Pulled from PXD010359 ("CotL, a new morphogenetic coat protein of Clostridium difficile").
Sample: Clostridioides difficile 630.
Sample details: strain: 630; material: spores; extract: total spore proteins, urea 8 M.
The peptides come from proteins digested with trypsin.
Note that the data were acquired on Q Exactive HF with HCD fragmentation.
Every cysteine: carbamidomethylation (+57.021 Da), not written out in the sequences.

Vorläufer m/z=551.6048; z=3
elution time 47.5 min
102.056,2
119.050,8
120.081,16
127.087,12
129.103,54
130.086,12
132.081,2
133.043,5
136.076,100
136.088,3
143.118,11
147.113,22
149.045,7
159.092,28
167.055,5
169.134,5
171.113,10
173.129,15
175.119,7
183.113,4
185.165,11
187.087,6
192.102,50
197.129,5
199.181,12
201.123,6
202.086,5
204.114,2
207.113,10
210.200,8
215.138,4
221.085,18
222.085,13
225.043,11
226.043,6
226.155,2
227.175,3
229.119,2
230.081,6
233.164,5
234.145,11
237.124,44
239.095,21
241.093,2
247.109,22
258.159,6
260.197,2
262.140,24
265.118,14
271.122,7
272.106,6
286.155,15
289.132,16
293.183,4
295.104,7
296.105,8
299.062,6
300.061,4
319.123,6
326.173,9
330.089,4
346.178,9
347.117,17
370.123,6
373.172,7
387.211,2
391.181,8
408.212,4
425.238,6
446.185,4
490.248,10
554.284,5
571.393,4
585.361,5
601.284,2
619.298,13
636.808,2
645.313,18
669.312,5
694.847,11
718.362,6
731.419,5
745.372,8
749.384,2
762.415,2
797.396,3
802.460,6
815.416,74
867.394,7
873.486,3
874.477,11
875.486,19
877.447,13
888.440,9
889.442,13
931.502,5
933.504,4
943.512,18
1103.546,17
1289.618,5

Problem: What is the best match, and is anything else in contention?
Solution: YTVWCKPVEVEDK
Certainty: 99%

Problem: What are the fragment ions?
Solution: {"136.076": "immonium Y", "815.416": "y(7)", "129.103": "y(1)-H2O", "237.124": "a(2)", "159.092": "immonium W", "262.140": "y(2)", "147.113": "y(1)", "247.109": "b(2)-H2O", "645.313": "y(10)^2", "943.512": "y(8)", "347.117": "int(WC)", "1103.546": "y(9)", "289.132": "int(CK)", "173.129": "int(TV-CO)", "286.155": "int(VW)", "265.118": "b(2)", "619.298": "y(5)", "130.086": "y(1)-NH3", "694.847": "y(11)^2", "490.248": "y(4)", "346.178": "b(3)-H2O", "326.173": "int(PVE)", "391.181": "y(3)", "745.372": "y(12)^2", "373.172": "y(3)-H2O", "201.123": "int(TV)", "187.087": "y(3)-H2O^2", "258.159": "int(VW-CO)", "718.362": "y(6)", "319.123": "int(WC-CO)", "425.238": "int(PVEV)", "1289.618": "y(10)", "133.043": "immonium C(cam)", "669.312": "int(PVEVED)", "197.129": "int(PV)", "554.284": "int(PVEVE)", "169.134": "int(PV-CO)", "408.212": "y(7)^2", "446.185": "int(VWC)", "183.113": "int(TV-H2O)", "226.155": "int(KP)", "601.284": "y(5)-H2O", "102.056": "immonium E", "229.119": "int(VE)"}

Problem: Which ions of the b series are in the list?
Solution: b2.

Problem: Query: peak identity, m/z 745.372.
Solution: m/z: 745.372 | Ion: y(12)^2 | Description: the last 12 residues (TVWCKPVEVEDK), charge 2+

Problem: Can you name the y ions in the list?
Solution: y1, y2, y3, y4, y5, y6, y7, y8, y9, y10, y11 and y12.